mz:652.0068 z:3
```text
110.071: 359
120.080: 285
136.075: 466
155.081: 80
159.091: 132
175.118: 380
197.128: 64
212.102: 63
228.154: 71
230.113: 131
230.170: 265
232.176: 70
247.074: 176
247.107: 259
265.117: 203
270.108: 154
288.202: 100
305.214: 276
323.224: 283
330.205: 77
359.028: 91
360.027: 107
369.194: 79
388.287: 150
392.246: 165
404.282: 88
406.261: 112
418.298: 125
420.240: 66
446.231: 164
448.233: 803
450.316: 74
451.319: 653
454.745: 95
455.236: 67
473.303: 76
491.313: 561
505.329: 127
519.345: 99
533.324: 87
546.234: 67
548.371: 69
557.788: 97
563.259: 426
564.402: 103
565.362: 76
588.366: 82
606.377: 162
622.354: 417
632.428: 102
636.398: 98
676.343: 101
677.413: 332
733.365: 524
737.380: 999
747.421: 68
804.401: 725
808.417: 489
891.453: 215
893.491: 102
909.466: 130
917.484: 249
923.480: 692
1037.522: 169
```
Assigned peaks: y1 175.118, y2 288.202, y3 448.233, y4 563.259, y5 676.343, y6 733.365, y7 804.401, y8 917.484, b1 392.246, b2 491.313, b3 622.354, b4 737.380, b5 808.417, b6 909.466, b7 1037.522, y4-NH3 546.234, b2-H2O 473.303, b6-H2O 891.453, int TQ-H2O 212.102, int TQ 230.113, int MD 247.074, intact tag 305.214
Putative peptide: (+304.21)-SVMDATQIAGLN(+0.98)C(+57.02)LR (0.99)
Chemical formula: C75[13C]7H141N21[15N]2O27S2 | Share of listed intensity explained: 51% | Backbone bonds with an ion: 14 of 14 | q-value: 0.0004 | Protein: Heat shock 70 kDa protein 4 (Hspa4, Q61316) | Species: Mus musculus | Neutral mass: 1952.999 Da

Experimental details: The sample comes from Mus musculus. The sample: material: chondrocytes; extract: total protein (unenriched); fraction: 03. Protease used: trypsin. What were the spectra measured on? Orbitrap Fusion Lumos.